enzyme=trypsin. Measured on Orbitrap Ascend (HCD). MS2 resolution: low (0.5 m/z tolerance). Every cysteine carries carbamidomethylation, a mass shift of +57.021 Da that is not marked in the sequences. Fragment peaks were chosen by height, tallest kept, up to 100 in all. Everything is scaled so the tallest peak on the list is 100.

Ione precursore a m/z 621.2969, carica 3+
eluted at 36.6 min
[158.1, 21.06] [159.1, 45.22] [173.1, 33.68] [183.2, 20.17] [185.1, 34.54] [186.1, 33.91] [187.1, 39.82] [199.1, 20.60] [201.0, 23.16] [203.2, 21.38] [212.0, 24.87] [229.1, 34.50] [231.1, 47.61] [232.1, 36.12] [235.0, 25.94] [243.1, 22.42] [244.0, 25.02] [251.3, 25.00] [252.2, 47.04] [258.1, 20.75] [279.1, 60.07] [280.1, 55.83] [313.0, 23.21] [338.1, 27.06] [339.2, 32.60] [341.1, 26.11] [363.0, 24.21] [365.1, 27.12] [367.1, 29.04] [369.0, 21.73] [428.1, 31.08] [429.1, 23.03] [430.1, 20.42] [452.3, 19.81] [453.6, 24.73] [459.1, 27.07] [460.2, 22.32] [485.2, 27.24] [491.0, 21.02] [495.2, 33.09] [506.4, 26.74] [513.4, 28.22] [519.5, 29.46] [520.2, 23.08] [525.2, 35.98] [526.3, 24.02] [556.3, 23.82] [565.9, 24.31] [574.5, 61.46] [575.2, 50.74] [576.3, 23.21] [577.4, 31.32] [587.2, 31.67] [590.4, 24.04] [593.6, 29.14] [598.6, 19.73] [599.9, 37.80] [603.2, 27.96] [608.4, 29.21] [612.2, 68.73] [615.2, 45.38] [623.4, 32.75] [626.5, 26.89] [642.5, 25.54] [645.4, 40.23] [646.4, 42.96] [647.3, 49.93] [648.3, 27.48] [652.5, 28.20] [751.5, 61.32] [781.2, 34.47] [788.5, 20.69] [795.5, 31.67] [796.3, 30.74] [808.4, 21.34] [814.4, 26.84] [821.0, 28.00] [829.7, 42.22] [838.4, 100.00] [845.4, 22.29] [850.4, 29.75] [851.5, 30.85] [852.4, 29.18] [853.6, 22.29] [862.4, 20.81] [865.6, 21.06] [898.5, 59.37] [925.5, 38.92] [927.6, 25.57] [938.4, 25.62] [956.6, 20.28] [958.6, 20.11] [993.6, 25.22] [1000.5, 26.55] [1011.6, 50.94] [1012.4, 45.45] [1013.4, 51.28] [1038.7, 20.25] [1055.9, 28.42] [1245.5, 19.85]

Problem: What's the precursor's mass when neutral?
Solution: 1860.869 Da = 3 × (m/z − 1.00728).

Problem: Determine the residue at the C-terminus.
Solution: Lysine (K)

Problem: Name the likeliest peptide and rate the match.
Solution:
1. GEGGTTNPHIFPEGSEPK[+8.0142] | 0.99

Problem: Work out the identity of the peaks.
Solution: 159.1 = a2, 187.1 = b2, 244.0 = b3, 252.2 = y2, 485.2 = b6-H2O, 506.4 = y9^2, 525.2 = y5, 556.3 = b11^2, 623.4 = y11^2, 751.5 = y7, 781.2 = y14^2, 838.4 = y16^2, 845.4 = b17-H2O^2, 851.5 = b9, 898.5 = y8, 1011.6 = y9

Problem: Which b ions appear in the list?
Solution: b2, b3, b9 and b11.

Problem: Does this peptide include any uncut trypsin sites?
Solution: No missed cleavages.

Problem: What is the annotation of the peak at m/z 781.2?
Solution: The ion y14^2 gives the peak at m/z 781.2; it corresponds to the last 14 residues (TTNPHIFPEGSEPK), charge 2+.

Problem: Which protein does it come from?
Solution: Ubiquitin thioesterase OTUB1 (OTUB1, Q96FW1), residues 239 to 256.